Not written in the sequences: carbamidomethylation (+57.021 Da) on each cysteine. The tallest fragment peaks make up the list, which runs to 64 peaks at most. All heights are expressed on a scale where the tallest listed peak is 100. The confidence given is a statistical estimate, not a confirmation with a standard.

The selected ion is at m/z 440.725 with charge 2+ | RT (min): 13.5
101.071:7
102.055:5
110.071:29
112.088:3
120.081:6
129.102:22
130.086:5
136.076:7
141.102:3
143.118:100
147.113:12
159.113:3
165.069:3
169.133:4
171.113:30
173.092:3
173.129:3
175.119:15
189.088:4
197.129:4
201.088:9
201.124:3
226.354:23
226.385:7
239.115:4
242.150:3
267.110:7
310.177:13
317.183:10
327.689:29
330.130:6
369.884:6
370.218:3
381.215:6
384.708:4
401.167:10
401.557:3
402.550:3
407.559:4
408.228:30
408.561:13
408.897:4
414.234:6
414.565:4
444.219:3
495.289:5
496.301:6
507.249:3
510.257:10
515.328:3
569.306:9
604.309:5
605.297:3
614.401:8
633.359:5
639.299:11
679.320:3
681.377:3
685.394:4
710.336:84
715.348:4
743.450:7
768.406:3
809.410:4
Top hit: AVAEEAYK (confidence 99%)
Mods: none
Molecular formula: C39H61N9O14
Intensity explained: 52%
Bond coverage: 7 of 7
Precursor neutral mass: 879.435 Da
Residues whose order the peaks leave open: none
Fragment annotation: 143.118 a2, 710.336 y6, 171.113 b2, 129.102 y1-H2O, 310.177 y2, 147.113 y1, 639.299 y5, 510.257 y4, 401.167 internal AEEA, 201.088 internal AE, 136.076 immonium Y, 381.215 y3, 330.130 internal AEE, 130.086 y1-NH3, 102.055 immonium E, 809.410 y7, 173.092 internal AE-CO, 242.150 b3

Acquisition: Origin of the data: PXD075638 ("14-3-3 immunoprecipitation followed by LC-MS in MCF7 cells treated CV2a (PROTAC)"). Material from Homo sapiens was analysed. Recorded for this sample: strain: MCF7; material: cells; extract: pan-14-3-3 immunoprecipitation. Digestion enzyme: trypsin. The measurements used Orbitrap Exploris 480 as the mass spectrometer and HCD for fragmentation.